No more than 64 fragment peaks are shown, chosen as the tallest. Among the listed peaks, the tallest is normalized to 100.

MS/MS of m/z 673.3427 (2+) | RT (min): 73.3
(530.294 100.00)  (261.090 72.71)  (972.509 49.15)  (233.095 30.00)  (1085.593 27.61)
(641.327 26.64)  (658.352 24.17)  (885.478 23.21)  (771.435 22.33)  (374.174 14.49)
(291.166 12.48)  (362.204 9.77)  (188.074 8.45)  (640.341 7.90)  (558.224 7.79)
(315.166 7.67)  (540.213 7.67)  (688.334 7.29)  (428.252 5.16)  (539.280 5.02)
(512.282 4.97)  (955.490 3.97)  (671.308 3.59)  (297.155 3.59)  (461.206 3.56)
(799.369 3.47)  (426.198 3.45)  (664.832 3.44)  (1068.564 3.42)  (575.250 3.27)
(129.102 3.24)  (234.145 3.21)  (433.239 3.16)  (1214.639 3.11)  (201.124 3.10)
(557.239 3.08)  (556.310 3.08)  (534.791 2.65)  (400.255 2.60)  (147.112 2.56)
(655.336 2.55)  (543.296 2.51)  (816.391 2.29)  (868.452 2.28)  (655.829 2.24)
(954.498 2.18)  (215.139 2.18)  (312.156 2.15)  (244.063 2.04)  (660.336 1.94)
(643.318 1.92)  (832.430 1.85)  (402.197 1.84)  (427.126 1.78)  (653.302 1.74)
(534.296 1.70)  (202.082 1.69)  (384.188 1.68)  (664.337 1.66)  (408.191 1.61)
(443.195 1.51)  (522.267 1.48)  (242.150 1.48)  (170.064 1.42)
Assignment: MELSNLQPAAGSK (confidence 0.99)
PTMs: none
Elemental formula: C56H96N16O20S
Theoretical neutral mass: 1344.6708 Da
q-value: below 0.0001
Observed mass: 1344.671 Da
Interpreted peaks: 530.29 (y6); 261.09 (b2); 972.51 (y10); 233.10 (a2); 1085.59 (y11); 641.33 (y7-NH3); 658.35 (y7); 885.48 (y9); 771.44 (y8); 374.17 (b3); 291.17 (y3); 362.20 (y4); 640.34 (y7-H2O); 558.22 (b5-NH3); 315.17 (int(LSN)); 688.33 (b6); 428.25 (int(LSNL)); 512.28 (y6-H2O); 955.49 (y10-NH3); 671.31 (b6-NH3); 297.16 (int(QPA)); 461.21 (b4); 799.37 (b7-NH3); 664.83 (parent-NH3^2); 1068.56 (y11-NH3); 575.25 (b5); 129.10 (y1-H2O); 234.15 (y2); 433.24 (y5); 1214.64 (y12); 201.12 (int(LS)); 557.24 (b5-H2O); 534.79 (y11-NH3^2); 147.11 (y1); 543.30 (y11^2); 816.39 (b7); 868.45 (y9-NH3); 954.50 (y10-H2O); 660.34 (a6); 534.30 (y11-H2O^2); 202.08 (int(SN)); 384.19 (int(PAAGS)); 664.34 (parent-H2O^2); 443.20 (b4-H2O); 242.15 (int(LQ))

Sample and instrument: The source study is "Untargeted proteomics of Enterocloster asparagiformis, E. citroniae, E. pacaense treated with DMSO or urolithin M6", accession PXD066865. Study of urolithin metabolism by gut Enterocloster species. Cultures of E. asparagiformis, E. citroniae and E. pacaense were treated with urolithin M6 or DMSO vehicle, and untargeted proteomics was used to find proteins induced by the urolithin, leading to a 10-hydroxy urolithin dehydroxylase operon (uxd). Sample details: material: cell lysate; treatment: vehicle (DMSO); time: 4 h. Protease for the digest: trypsin. MS/MS acquired on Orbitrap Fusion.